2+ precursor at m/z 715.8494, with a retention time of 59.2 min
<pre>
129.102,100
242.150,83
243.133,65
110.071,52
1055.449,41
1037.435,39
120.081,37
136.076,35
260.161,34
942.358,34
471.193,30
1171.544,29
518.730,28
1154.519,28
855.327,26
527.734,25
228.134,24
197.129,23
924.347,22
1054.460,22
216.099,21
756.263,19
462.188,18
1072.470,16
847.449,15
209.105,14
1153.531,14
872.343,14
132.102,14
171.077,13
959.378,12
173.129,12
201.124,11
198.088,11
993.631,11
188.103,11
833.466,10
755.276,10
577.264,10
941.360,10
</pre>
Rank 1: QSMDSSHVSLVQL, probability 99%
Theoretical neutral mass: 1429.6871 Da | Matched intensity: 63% | Residues whose order the peaks leave open: Q1-S2, M3-S9
Ion assignments: {"132.102": "y1", "260.161": "y2", "216.099": "b2", "959.378": "b9", "1072.470": "b10", "1171.544": "b11", "242.150": "y2-H2O", "243.133": "y2-NH3", "198.088": "b2-H2O", "755.276": "b7-H2O", "756.263": "b7-NH3", "855.327": "b8-NH3", "942.358": "b9-NH3", "471.193": "b9-H2O^2", "1054.460": "b10-H2O", "1055.449": "b10-NH3", "527.734": "b10-H2O^2", "1153.531": "b11-H2O", "1154.519": "b11-NH3", "577.264": "b11-H2O^2", "188.103": "a2", "173.129": "int(SL-CO)", "201.124": "int(SL)", "228.134": "int(VQ)", "110.071": "imm. H"}

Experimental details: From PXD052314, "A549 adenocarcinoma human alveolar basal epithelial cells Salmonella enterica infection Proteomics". The study covers Escherichia coli and Homo sapiens. Conditions of this sample: strain: A549; material: cells. Enzyme: none (no digestion step). The fragmentation method was HCD, and the measurements were made on Orbitrap Exploris 480.